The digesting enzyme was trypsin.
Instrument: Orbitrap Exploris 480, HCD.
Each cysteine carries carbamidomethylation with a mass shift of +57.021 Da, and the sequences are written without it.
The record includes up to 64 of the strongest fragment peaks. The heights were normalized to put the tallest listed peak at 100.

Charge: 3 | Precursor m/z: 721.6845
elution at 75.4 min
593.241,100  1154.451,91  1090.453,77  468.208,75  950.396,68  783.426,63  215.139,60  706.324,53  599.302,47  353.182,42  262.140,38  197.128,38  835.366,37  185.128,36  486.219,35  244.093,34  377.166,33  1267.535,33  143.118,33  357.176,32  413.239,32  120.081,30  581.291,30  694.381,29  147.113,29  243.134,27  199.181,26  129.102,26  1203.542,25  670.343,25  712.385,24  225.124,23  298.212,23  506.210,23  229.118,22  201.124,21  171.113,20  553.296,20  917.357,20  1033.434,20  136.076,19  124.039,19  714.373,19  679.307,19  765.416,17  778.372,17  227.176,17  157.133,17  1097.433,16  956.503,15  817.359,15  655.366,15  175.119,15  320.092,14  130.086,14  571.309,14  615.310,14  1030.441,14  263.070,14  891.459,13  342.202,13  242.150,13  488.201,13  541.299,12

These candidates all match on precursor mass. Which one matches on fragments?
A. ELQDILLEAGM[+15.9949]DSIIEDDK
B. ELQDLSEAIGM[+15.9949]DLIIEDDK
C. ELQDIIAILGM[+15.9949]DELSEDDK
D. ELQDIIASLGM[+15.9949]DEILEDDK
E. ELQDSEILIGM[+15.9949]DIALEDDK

ELQDIIAILGM[+15.9949]DELSEDDK, choice C.

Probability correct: 99%
Peak labels: 129.102 y1-H2O, 130.086 y1-NH3, 143.118 int(LG-CO), 147.113 y1, 157.133 int(IA-CO), 171.113 int(LG), 185.128 int(IA), 199.181 int(II-CO), 201.124 int(LS), 215.139 a2, 225.124 b2-H2O, 227.176 int(II), 229.118 int(DI), 242.150 int(LQ), 243.134 b2, 244.093 int(QD), 262.140 y2, 263.070 int(M[+15.9949]D), 298.212 int(IIA), 320.092 int(GM[+15.9949]D), 342.202 int(DII), 353.182 b3-H2O, 357.176 int(LQD), 377.166 y3, 413.239 int(DIIA), 468.208 b4-H2O, 486.219 b4, 488.201 y4-H2O, 506.210 y4, 571.309 a5, 581.291 b5-H2O, 593.241 y5, 599.302 b5, 694.381 b6-H2O, 706.324 y6, 712.385 b6, 765.416 b7-H2O, 783.426 b7, 817.359 y7-H2O, 835.366 y7, 950.396 y8, 1033.434 y9-CH4SO, 1090.453 y10-CH4SO, 1097.433 y9, 1154.451 y10, 1203.542 y11-CH4SO, 1267.535 y11
Looks chimeric with: VDM[+15.9949]VDDPELLELVEM[+15.9949]EVR/3 at m/z 721.68, with 175.119 y1, 679.307 y5, 778.372 y6, 891.459 y7, 917.357 b8, 1030.441 b9